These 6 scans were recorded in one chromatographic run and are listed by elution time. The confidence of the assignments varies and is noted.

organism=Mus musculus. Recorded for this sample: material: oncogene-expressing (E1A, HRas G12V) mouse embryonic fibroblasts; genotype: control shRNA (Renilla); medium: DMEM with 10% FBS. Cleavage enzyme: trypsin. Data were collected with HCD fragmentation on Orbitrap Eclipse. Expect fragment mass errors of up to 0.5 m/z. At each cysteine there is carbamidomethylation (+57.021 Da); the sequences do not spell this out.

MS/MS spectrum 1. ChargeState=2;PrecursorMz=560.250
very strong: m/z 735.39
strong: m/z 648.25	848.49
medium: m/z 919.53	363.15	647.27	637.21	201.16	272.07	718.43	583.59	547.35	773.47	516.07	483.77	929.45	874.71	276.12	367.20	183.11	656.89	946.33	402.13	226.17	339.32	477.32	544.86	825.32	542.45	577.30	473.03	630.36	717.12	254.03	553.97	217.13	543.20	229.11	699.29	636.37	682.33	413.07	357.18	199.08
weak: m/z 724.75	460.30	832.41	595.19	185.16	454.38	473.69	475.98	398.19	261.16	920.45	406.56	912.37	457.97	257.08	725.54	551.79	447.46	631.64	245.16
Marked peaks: y2-NH3 at 229.11, b2 at 272.07, a3 at 357.18, b3-H2O at 367.20, y5 at 636.37, y6-NH3 at 718.43, y6 at 735.39, b6 at 773.47, y7 at 848.49
Sequence: (pyro)-QCIVECTAR (fair)

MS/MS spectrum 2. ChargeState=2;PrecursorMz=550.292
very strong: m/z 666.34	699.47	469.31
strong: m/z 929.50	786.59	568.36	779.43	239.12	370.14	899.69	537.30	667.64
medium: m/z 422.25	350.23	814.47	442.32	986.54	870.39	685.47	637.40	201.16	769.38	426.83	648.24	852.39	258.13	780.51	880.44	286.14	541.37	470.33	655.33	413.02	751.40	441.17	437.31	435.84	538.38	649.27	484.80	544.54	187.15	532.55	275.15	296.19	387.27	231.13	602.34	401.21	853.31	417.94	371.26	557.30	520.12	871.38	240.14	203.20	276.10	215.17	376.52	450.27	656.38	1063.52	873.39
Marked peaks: a3 at 258.13, b3 at 286.14, y6^2+ at 350.23, y3 at 387.27, b4 at 401.21, prec-H2O^2+ at 541.37, y5 at 602.34, y6 at 699.47, y7 at 814.47, y8 at 929.50
Sequence: GLDDPSQIVR (fair)

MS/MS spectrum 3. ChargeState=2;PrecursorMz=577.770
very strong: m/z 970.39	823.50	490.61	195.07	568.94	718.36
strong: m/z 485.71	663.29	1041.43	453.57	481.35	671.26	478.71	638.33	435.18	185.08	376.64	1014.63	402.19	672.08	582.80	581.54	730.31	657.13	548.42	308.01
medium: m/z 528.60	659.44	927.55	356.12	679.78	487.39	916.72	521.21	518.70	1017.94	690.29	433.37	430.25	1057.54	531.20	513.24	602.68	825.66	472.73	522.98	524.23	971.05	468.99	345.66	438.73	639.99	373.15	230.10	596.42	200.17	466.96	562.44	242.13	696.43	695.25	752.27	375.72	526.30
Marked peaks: b2 at 185.08, y3 at 435.18, y7^2+ at 485.71, y8^2+ at 521.21, y4-NH3 at 531.20, prec-H2O^2+ at 568.94, y5 at 663.29, y6 at 823.50, y7 at 970.39, y8 at 1041.43
Sequence: LAFCDICQK (good)
Intensity explained: 27%

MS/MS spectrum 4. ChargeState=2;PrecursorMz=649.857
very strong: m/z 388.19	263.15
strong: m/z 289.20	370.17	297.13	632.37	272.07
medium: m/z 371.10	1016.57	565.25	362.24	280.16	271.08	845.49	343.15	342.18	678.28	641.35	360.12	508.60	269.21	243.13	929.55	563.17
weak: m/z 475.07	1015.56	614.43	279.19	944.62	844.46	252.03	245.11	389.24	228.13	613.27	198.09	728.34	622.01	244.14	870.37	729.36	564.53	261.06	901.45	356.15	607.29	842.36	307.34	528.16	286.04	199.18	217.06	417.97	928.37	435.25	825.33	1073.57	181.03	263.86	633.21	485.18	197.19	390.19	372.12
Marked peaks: b3 at 243.13, y2 at 272.07, y3 at 343.15, b4 at 356.15, b5 at 485.18, b6 at 613.27
Sequence: GGQLEKLTEAPR (tentative); alternatively GLLSSLDHTSIR (speculative)
Different peptides fit this precursor.

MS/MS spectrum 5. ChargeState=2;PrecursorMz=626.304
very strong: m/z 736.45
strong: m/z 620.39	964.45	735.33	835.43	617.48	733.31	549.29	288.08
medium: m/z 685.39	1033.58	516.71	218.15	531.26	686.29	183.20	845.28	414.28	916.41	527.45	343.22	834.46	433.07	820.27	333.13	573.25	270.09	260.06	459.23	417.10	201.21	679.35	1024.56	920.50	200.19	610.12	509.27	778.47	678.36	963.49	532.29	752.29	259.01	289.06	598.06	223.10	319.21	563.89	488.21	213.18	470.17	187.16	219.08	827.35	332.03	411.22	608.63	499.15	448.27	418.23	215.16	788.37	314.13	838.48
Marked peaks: -
Sequence: no peptide assigned

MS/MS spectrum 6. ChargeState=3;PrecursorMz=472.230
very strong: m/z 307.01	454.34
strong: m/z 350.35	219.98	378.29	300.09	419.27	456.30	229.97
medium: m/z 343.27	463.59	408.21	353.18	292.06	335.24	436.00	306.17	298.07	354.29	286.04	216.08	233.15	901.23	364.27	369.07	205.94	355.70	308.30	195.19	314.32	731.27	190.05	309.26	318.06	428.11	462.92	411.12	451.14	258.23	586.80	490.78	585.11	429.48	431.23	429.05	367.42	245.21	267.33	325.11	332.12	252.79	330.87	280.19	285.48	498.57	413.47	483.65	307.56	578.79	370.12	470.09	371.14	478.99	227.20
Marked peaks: -
Sequence: no peptide assigned